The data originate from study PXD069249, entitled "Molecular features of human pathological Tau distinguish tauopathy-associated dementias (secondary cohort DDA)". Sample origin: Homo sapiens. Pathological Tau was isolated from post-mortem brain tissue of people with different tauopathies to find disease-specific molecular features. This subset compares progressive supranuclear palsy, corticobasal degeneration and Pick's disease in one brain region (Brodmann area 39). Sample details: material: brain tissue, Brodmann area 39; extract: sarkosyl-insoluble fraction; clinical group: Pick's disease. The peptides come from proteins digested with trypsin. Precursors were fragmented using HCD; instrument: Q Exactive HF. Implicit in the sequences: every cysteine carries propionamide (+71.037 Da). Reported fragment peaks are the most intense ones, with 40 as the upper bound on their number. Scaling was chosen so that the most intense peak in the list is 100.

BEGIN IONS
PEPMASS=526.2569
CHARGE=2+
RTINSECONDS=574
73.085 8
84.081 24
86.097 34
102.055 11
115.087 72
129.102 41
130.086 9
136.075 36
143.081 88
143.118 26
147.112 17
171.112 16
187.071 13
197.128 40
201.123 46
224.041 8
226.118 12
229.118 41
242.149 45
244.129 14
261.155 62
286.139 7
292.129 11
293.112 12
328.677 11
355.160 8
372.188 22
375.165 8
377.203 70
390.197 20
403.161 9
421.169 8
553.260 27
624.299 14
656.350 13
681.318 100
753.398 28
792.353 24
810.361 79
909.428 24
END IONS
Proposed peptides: {"AAVEGAYENK": "very high, 99%"}
Modified residues: none | Formula: C45H70N12O17 | Calculated monoisotopic mass: 1050.4982 Da | Precursor mass error: +1.0 ppm
Annotated peaks:
84.081,imm(K-NH3)
102.055,imm(E)
115.087,a2
129.102,y1-H2O
130.086,y1-NH3
136.075,imm(Y)
143.081,b2
143.118,int AV-CO
147.112,y1
171.112,int AV
187.071,int EG
201.123,int VE-CO
229.118,int VE
242.149,b3
244.129,y2-NH3
261.155,y2
286.139,int VEG
292.129,int GAY
293.112,int YE
372.188,y3-H2O
390.197,y3
421.169,int EGAY
553.260,y4
624.299,y5
681.318,y6
792.353,y7-H2O
810.361,y7
909.428,y8